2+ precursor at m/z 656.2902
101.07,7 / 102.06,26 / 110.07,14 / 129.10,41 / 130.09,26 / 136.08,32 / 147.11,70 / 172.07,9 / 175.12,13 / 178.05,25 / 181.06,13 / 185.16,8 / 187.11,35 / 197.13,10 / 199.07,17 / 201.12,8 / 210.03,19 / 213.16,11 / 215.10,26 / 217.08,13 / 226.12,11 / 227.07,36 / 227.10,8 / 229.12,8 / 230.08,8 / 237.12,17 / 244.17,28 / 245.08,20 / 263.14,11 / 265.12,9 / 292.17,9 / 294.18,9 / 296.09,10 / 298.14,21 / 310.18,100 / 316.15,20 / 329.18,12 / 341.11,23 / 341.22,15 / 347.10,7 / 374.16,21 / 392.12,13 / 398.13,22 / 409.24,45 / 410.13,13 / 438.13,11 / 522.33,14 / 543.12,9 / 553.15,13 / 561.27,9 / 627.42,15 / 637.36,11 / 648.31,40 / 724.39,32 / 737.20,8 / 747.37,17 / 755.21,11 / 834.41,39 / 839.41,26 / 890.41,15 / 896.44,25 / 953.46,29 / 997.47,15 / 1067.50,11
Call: EDNGGDSDIVYK (prob. 99%)
Modifications: none | Chemical formula: C54H82N14O24 | Matched intensity: 56% | Bonds covered: 10 of 11 | Taxon: Porites lobata | Termini: one end was not made by the enzyme
Fragment annotation:
147.11,y1
310.18,y2
409.24,y3
522.33,y4
637.36,y5
724.39,y6
839.41,y7
896.44,y8
953.46,y9
1067.50,y10
245.08,b2
129.10,y1-18
130.09,y1-17
292.17,y2-18
227.07,b2-18
341.11,b3-18
398.13,b4-18
102.06,a1
217.08,a2
172.07,internal NG
185.16,internal IV-28
201.12,internal DI-28
213.16,internal IV
229.12,internal DI
230.08,internal DN
263.14,internal VY
298.14,internal SDI-18
316.15,internal SDI
136.08,immonium Y

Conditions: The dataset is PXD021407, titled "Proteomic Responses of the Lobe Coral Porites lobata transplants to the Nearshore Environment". The biological source of the sample is Porites lobata. Sample conditions: material: coral fragment; extract: host S9 post-mitochondrial protein fraction, tryptic digest. Digest: trypsin. Mass spectrometer: Q Exactive. Fragmentation method: HCD.